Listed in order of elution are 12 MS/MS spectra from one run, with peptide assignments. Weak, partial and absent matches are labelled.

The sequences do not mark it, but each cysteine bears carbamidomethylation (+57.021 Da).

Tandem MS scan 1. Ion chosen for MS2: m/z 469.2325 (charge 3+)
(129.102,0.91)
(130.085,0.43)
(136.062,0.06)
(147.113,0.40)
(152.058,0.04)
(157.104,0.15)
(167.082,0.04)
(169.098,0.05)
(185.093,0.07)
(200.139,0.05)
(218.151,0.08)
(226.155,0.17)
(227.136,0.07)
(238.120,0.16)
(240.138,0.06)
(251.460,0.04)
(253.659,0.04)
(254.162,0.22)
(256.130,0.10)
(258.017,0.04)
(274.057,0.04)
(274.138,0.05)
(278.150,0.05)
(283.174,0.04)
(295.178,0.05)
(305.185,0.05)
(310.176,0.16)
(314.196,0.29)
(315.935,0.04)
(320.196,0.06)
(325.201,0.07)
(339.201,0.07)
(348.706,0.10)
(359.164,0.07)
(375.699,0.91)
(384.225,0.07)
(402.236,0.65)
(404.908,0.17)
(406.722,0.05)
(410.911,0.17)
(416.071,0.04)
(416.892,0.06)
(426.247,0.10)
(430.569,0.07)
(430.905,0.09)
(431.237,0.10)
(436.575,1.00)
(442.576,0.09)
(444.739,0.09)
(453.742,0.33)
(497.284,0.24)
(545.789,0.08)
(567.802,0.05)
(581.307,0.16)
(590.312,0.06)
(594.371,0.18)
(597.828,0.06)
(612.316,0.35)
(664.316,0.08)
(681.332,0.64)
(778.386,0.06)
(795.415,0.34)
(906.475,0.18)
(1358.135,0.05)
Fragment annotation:
y1-H2O+	129.102
y1-NH3+	130.085
y1+	147.113
int. PS-H2O	167.082
int. PA	169.098
int. PS	185.093
y2-H2O+	200.139
y2+	218.151
int. PK	226.155
int. PSA-H2O	238.120
b5-H2O++	240.138
b2+	254.162
int. PSA	256.130
y3+	305.185
y6++	314.196
b3+	325.201
y7-H3PO4++	348.706
y4-H2O+	384.225
y4+	402.236
b4+	426.247
precursor-H3PO4+++	436.575
b9-H3PO4++	453.742
b5+	497.284
b11-H3PO4++	545.789
b12-H3PO4++	581.307
b6+	612.316
b7-H3PO4+	681.332
b8-H3PO4+	778.386
b9-H3PO4+	906.475
Putative peptide: RPATADS(+79.97)PKPSAK [99%]
Mods: phosphorylation on S7
Calculated mass: 1404.6762 Da
Precursor mass error: -0.4 ppm
Taxon: Homo sapiens

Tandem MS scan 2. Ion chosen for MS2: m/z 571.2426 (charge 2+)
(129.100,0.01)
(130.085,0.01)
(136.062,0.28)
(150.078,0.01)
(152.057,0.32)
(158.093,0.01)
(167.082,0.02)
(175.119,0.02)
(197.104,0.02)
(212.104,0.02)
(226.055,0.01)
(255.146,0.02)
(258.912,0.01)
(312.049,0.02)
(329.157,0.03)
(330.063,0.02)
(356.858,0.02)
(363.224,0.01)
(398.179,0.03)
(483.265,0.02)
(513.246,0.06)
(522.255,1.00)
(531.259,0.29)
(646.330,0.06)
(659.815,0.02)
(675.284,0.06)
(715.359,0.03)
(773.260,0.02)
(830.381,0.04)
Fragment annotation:
y1-NH3+	158.093
y1+	175.119
b2-NH3+	197.104
int. GGP	212.104
y2-NH3+	255.146
b3+	329.157
b4-H3PO4+	398.179
y5+	483.265
precursor-H3PO4++	522.255
y6+	646.330
b7-H3PO4+	675.284
y7-H3PO4+	715.359
b7+	773.260
y8-H3PO4+	830.381
Putative peptide: GRDS(+79.97)YGGPPR [99%]
Mods: phosphorylation on S4
Calculated mass: 1140.4713 Da
Precursor mass error: -0.6 ppm

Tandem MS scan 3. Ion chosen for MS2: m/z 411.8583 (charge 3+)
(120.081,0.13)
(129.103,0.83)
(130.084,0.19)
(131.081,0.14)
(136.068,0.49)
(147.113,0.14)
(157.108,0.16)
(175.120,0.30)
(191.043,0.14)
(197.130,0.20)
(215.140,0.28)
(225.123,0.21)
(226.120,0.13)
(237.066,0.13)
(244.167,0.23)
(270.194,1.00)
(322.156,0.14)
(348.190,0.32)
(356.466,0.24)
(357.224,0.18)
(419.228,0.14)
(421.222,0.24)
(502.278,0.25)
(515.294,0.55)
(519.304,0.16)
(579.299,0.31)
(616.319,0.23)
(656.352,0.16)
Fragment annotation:
y1-H2O+	129.103
y2++	131.081
y1+	147.113
b2+	270.194
y3+	348.190
y4+	419.228
b4-H3PO4+	502.278
b5-H3PO4+	616.319
Putative peptide: RLS(+79.97)YNTASNK [75%]; or RLSYNT(+79.97)ASNK [15%]; or RLSY(+79.97)NTASNK [5%]
The peaks do not settle the modification site.
Taxon: Homo sapiens

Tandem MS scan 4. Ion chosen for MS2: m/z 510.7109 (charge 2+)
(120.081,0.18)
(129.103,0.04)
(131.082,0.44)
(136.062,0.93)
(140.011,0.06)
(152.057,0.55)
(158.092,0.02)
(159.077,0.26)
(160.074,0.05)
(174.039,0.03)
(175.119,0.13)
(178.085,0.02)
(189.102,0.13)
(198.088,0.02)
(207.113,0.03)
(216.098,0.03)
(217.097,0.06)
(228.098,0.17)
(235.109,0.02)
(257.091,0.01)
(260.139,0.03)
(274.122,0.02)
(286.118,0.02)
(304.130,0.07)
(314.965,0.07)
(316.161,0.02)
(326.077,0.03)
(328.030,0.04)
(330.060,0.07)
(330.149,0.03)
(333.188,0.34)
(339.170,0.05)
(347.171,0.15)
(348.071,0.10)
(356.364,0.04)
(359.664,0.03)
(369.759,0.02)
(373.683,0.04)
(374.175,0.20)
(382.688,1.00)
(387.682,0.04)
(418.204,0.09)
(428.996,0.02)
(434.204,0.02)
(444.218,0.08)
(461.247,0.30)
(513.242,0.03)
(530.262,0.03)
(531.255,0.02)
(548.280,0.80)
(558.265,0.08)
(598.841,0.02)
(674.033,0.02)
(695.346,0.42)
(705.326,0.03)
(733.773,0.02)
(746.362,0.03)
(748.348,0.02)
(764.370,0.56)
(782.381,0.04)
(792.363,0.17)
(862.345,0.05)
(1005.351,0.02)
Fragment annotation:
Imm-F	120.081
a2+	131.082
y1-NH3+	158.092
b2+	159.077
y1+	175.119
int. SQ-H2O	198.088
int. FS-CO	207.113
int. SQ	216.098
int. FS-H2O	217.097
b3-H3PO4+	228.098
int. FS	235.109
y3-NH3+	316.161
b3+	326.077
y3+	333.188
y6-H2O++	339.170
y7-H3PO4++	382.688
y8-H3PO4++	418.204
y4-NH3+	444.218
y4+	461.247
y5-NH3+	531.255
y5+	548.280
y6+	695.346
y7-H3PO4+	764.370
y7+	862.345
Putative peptide: SAS(+79.97)FSQGTR [99%]
Mods: phosphorylation on S3
Calculated mass: 1019.4073 Da
Precursor mass error: -0.1 ppm
Taxon: Homo sapiens

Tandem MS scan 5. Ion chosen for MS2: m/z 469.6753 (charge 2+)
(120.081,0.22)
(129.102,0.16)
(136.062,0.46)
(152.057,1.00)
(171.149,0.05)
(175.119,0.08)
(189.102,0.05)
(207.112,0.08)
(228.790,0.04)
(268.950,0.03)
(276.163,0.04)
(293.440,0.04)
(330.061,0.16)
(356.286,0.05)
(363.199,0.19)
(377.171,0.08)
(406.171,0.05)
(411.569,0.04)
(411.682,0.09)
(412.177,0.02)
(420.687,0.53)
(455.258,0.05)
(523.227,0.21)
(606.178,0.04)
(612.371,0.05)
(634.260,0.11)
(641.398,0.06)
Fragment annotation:
Imm-F	120.081
y1+	175.119
y2+	276.163
y3+	363.199
y6-H2O++	377.171
precursor-H3PO4++	420.687
y4+	523.227
Putative peptide: S(+79.97)FTCSTR [80%]; or SFT(+79.97)CSTR [15%]
The peaks do not settle the modification site.
Taxon: Homo sapiens

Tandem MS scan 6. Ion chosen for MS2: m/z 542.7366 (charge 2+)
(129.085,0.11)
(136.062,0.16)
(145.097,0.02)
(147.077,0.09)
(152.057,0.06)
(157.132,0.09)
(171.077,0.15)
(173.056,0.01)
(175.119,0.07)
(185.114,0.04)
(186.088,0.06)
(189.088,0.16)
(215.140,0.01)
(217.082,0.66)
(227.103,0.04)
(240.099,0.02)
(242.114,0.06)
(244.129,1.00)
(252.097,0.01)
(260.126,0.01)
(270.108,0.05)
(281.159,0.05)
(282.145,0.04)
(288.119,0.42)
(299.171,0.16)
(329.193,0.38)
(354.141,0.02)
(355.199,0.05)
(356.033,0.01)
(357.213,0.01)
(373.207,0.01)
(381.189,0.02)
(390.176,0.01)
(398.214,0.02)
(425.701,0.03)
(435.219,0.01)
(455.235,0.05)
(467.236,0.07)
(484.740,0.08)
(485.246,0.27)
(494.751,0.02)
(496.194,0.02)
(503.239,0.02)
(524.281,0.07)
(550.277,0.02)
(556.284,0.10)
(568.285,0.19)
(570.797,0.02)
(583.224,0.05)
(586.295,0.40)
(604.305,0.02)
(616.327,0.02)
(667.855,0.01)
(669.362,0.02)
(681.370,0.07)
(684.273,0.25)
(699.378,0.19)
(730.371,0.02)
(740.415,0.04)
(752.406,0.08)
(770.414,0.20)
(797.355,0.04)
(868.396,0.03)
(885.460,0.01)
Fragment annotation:
y1+	175.119
a2+	189.088
int. LT	215.140
b2+	217.082
a3+	260.126
b3-H2O+	270.108
b3+	288.119
y3+	329.193
int. ALTS	373.207
y7-H2O++	390.176
y4-H3PO4+	398.214
y5-H3PO4+	485.246
y4+	496.194
y5+	583.224
y6-H3PO4+	586.295
y6+	684.273
y7-H3PO4+	699.378
y8-H3PO4+	770.414
y7+	797.355
y8+	868.396
Putative peptide: TDALTSS(+79.97)PGR [95%]
Mods: phosphorylation on S7
Calculated mass: 1083.4598 Da
Precursor mass error: -1.0 ppm
Taxon: Homo sapiens

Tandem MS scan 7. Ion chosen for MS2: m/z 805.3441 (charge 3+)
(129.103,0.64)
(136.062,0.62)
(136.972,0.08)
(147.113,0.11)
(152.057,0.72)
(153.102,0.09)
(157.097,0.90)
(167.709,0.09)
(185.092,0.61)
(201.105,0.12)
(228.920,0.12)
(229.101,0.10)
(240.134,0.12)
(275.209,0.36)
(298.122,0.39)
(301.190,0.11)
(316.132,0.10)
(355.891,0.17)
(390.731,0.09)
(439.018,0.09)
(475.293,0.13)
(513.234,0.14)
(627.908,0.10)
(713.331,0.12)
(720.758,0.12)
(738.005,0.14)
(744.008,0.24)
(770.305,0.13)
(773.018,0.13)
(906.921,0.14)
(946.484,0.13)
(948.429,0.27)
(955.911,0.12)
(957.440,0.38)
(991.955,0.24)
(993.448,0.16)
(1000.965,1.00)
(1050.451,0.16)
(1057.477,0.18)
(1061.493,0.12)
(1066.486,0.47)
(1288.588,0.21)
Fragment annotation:
y1-H2O+	129.103
y1+	147.113
a2+	157.097
b2+	185.092
int. PM-CO	201.105
int. PM	229.101
y2+	275.209
b3-H2O+	298.122
b3+	316.132
y4+	475.293
y13-H3PO4++	713.331
y17-H3PO4++	906.921
y8+	946.484
y17++	955.911
y18-H3PO4++	957.440
y19-H3PO4++	1000.965
y20-H3PO4++	1066.486
y12-H3PO4+	1288.588
Putative peptide: SPMSTNSSVHTGS(+79.97)DVEQDAEKK [65%]; or SPMSTNSSVHT(+79.97)GSDVEQDAEKK [30%]
The peaks do not settle the modification site.
Taxon: Homo sapiens

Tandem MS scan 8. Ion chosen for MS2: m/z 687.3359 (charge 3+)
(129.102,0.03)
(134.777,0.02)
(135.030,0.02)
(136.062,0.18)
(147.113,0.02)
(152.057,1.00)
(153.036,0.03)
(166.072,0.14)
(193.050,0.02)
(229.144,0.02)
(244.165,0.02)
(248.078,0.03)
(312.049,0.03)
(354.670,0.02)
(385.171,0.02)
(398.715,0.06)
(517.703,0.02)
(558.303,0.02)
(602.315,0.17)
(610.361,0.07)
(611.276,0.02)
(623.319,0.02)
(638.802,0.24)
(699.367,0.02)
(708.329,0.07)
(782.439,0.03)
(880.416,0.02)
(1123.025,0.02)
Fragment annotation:
y1-H2O+	129.102
y1+	147.113
y2+	244.165
y6++	354.670
int. SEAP	385.171
b8++	398.715
b6+	602.315
y6-H3PO4+	610.361
y5+	611.276
b7+	699.367
y6+	708.329
y8-H3PO4+	782.439
y8+	880.416
Putative peptide: KVSSEAPPPSEAATPSLS(+79.97)PK [75%]; or KVSSEAPPPSEAATPS(+79.97)LSPK [15%]
The peaks do not settle the modification site.
Taxon: Homo sapiens

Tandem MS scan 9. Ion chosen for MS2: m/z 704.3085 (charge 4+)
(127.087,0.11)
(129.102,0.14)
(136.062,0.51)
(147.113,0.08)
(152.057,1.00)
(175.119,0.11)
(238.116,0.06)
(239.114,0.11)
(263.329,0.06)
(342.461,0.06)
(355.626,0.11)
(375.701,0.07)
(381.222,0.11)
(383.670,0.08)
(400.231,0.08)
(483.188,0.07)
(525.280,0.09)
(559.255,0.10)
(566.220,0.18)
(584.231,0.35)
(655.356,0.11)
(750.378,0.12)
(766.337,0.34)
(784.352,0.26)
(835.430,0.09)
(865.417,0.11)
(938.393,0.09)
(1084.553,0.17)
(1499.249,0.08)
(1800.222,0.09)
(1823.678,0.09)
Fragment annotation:
y1-H2O+	129.102
y1+	147.113
b2+	239.114
y7++	375.701
y3+	381.222
b7-H2O++	383.670
b4+	483.188
y5+	525.280
b5-H2O+	566.220
b5+	584.231
y7+	750.378
b7-H2O+	766.337
b7+	784.352
b8-H2O+	865.417
y11-H3PO4+	1084.553
Putative peptide: HTEDTISVASSLHSS(+79.97)PPAS(+79.97)PQGSPHK [45%]; or HTEDTISVAS(+79.97)SLHSSPPAS(+79.97)PQGSPHK [10%]; or HTEDTISVASS(+79.97)LHSSPPAS(+79.97)PQGSPHK [10%]; or HTEDTISVASSLHS(+79.97)SPPAS(+79.97)PQGSPHK [10%]
The peaks do not settle the modification site.

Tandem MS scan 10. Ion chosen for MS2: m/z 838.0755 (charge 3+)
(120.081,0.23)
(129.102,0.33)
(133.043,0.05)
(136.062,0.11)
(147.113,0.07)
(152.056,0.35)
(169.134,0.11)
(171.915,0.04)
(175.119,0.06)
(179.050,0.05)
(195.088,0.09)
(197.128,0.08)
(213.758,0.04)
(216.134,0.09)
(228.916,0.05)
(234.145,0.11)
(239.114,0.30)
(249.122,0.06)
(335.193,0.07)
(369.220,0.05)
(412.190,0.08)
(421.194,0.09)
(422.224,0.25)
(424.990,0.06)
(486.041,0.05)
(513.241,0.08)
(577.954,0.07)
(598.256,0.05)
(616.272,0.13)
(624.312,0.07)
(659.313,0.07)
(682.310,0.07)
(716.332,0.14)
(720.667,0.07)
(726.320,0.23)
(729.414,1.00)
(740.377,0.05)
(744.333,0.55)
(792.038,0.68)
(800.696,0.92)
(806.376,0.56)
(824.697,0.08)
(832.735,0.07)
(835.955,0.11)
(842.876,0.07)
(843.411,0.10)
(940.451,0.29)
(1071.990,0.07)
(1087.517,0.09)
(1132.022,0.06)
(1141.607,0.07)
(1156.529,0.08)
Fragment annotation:
Imm-F	120.081
y1-H2O+	129.102
y1+	147.113
int. PV-CO	169.134
int. PV	197.128
y2-H2O+	216.134
y2+	234.145
b2+	239.114
int. TF	249.122
y3+	335.193
b7-H2O++	412.190
b7++	421.194
y4+	422.224
b5-H2O+	598.256
b5+	616.272
a6+	716.332
b6-H2O+	726.320
y7+	729.414
b6+	744.333
y16-H3PO4++	835.955
b15-H3PO4++	843.411
b8+	940.451
b9+	1087.517
Putative peptide: HTTFEQPVFSVSKQS(+79.97)PPISTSK [85%]; or HTTFEQPVFSVS(+79.97)KQSPPISTSK [10%]
The peaks do not settle the modification site.
Mods: phosphorylation on S15
Calculated mass: 2511.2047 Da
Precursor mass error: +0.0 ppm
Taxon: Homo sapiens

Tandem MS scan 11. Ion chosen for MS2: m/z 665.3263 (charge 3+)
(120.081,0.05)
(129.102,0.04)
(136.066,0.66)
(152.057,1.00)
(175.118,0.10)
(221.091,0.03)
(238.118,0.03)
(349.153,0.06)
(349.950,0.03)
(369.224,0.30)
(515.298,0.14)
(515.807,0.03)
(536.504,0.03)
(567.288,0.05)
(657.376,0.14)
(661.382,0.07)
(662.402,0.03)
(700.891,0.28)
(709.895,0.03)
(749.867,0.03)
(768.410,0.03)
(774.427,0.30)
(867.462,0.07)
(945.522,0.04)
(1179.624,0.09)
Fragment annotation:
Imm-F	120.081
y1+	175.118
b2+	221.091
b3+	349.153
y3+	369.224
y10-H3PO4++	515.298
y13-H3PO4++	657.376
y6-H3PO4+	662.402
y14-H3PO4++	700.891
y15-H3PO4++	774.427
Putative peptide: YGQFSGLNPGGRPIT(+79.97)PPR [90%]
Mods: phosphorylation on T15
Calculated mass: 1992.9571 Da
Precursor mass error: -0.0 ppm
Taxon: Homo sapiens

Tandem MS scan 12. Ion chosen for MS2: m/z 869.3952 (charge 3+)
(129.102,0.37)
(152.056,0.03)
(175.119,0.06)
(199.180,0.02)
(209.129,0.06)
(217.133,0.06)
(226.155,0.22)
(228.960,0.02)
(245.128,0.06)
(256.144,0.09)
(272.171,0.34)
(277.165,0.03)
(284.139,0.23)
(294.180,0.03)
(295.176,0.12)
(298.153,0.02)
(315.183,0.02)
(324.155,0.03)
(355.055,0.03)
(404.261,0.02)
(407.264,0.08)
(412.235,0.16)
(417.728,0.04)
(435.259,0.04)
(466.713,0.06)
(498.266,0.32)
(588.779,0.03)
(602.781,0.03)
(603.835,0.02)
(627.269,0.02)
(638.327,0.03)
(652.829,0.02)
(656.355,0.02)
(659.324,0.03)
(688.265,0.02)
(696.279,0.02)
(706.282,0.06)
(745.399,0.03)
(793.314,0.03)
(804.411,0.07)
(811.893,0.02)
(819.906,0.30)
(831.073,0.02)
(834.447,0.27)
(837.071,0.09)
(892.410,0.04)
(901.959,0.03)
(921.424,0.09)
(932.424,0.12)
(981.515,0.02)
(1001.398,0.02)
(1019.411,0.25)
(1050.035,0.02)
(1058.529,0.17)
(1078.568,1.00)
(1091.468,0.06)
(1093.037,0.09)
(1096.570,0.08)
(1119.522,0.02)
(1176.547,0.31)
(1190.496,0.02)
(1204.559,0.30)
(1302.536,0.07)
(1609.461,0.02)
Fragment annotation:
y1+	175.119
b2-NH3+	209.129
int. PF-CO	217.133
b2+	226.155
int. PF	245.128
int. PW-CO	256.144
y2+	272.171
int. PW	284.139
b3-H3PO4+	295.176
int. WK	315.183
int. PEP	324.155
int. PWK	412.235
y8-H3PO4++	417.728
y8++	466.713
y4+	498.266
y10++	588.779
b11-H3PO4++	602.781
y11-H3PO4++	603.835
int. PEPWK	638.327
y11++	652.829
int. PWKPF	656.355
b6-H2O+	688.265
b6+	706.282
y13-H3PO4++	745.399
b7+	793.314
y8-H3PO4+	834.447
y16-H3PO4++	901.959
b9-H3PO4+	921.424
y8+	932.424
y9-H3PO4+	981.515
b9-H2O+	1001.398
b9+	1019.411
y19-H3PO4++	1058.529
y10-H3PO4+	1078.568
y10+	1176.547
b11-H3PO4+	1204.559
b11+	1302.536
Putative peptide: KPS(+79.97)PSESPEPWKPFPAVS(+79.97)PEPR [98%]
Mods: phosphorylation on S3 and phosphorylation on S18
Calculated mass: 2605.1655 Da
Precursor mass error: -0.7 ppm
Taxon: Homo sapiens

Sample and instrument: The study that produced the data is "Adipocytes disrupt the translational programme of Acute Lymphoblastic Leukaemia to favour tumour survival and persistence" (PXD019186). The sample is from Homo sapiens. Sample details: strain: Nalm-6; material: leukaemia cells isolated from co-culture; health: acute lymphoblastic leukaemia; medium: RPMI 1640 with 10% FBS; extract: phosphopeptides (TiO2 enrichment). Proteins were cut into peptides with trypsin. These spectra were measured on Q Exactive.